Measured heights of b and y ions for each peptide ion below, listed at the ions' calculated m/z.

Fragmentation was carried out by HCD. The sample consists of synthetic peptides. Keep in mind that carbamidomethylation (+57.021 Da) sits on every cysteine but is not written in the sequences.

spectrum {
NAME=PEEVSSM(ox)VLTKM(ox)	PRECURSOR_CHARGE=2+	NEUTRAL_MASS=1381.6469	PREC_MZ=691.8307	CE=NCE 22
m/z (Th);RelativeIntensity;Annotation
166.053;999;y1
227.103;500;b2
294.148;500;y2
356.145;500;b3
395.196;749;y3
455.214;749;b4
578.783;250;y10(2+)
928.448;749;y8
988.466;500;b9
1027.516;250;y9
1089.513;500;b10
1156.559;500;y10
1217.608;250;b11
}

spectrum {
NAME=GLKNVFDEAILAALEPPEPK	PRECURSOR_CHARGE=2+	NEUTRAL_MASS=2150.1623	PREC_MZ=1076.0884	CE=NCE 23
m/z (Th);RelativeIntensity;Annotation
244.166;130;y2
512.319;170;b5
567.314;999;y5
659.388;90;b6
696.356;170;y6
774.414;130;b7
809.440;110;y7
880.477;180;y8
903.457;40;b8
951.515;210;y9
954.509;90;b18(2+)
974.494;90;b9
991.036;100;y18(2+)
1064.599;230;y10
1087.578;210;b10
1177.683;110;y11
1200.662;170;b11
1248.720;60;y12
1271.699;140;b12
1342.737;30;b13
1377.762;70;y13
1455.821;80;b14
1584.863;330;b15
1639.858;70;y15
}

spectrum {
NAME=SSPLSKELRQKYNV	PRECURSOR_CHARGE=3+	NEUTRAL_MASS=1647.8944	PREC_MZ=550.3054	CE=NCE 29
m/z (Th);RelativeIntensity;Annotation
175.071;428;b2
460.769;71;y7(2+)
525.291;71;y8(2+)
589.338;107;y9(2+)
632.854;785;y10(2+)
689.396;428;y11(2+)
737.922;999;y12(2+)
807.447;71;y6
920.531;36;y7
1049.574;36;y8
}

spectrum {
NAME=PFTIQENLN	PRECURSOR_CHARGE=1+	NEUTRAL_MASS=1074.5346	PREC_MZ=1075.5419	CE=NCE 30
m/z (Th);RelativeIntensity;Annotation
245.128;410;b2
346.176;999;b3
360.188;80;y3
459.260;270;b4
587.319;350;b5
617.289;150;y5
716.361;380;b6
830.404;290;b7
943.488;240;b8
}

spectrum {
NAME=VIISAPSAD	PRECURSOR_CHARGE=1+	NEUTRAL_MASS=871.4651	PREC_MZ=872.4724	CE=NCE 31
m/z (Th);RelativeIntensity;Annotation
205.082;20;y2
213.160;220;b2
292.114;50;y3
326.244;70;b3
389.167;999;y4
413.276;40;b4
460.204;130;y5
484.313;40;b5
547.236;20;y6
660.320;20;y7
}

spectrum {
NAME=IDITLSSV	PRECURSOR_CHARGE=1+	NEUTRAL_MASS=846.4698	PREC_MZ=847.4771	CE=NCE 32
m/z (Th);RelativeIntensity;Annotation
205.118;127;y2
229.118;394;b2
292.150;155;y3
342.202;366;b3
405.234;42;y4
443.250;999;b4
506.282;42;y5
556.334;113;b5
643.366;70;b6
}

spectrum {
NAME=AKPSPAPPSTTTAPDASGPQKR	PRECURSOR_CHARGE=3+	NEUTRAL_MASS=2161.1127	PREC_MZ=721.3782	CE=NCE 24
m/z (Th);RelativeIntensity;Annotation
175.119;13;y1
200.139;269;b2
372.212;64;y7(2+)
384.224;51;b4
478.251;346;y9(2+)
513.770;64;y10(2+)
528.325;13;y4
552.314;38;b6
564.294;26;y11(2+)
568.801;26;b12(2+)
585.347;26;y5
604.320;90;b13(2+)
614.818;13;y12(2+)
672.379;51;y6
710.359;13;b15(2+)
743.416;51;y7
745.878;13;b16(2+)
757.384;38;y15(2+)
805.910;423;y16(2+)
841.429;38;y17(2+)
858.443;26;y8
889.955;397;y18(2+)
933.471;115;y19(2+)
955.496;384;y9
981.998;999;y20(2+)
1026.533;26;y10
1127.580;13;y11
1136.595;26;b12
1207.632;90;b13
}

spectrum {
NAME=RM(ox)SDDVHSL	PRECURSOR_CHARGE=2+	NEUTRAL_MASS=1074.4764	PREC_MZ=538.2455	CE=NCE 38
m/z (Th);RelativeIntensity;Annotation
110.071;999;H immonium
132.102;20;y1
219.134;70;y2
356.193;90;y3
429.182;70;b7(2+)
455.261;20;y4
472.698;40;b8(2+)
506.203;10;b4
621.230;619;b5
720.298;460;b6
857.357;10;b7
}

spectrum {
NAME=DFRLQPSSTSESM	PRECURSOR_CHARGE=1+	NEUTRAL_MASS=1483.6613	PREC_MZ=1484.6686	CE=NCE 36
m/z (Th);RelativeIntensity;Annotation
237.090;20;y2
263.103;110;b2
419.204;260;b3
532.288;140;b4
641.245;20;y6
660.346;220;b5
728.277;10;y7
825.329;649;y8
844.431;40;b7
931.463;40;b8
953.388;30;y9
1032.511;20;b9
1066.472;20;y10
1119.543;20;b10
1222.573;40;y11
1248.585;170;b11
1335.618;50;b12
1369.642;999;y12
}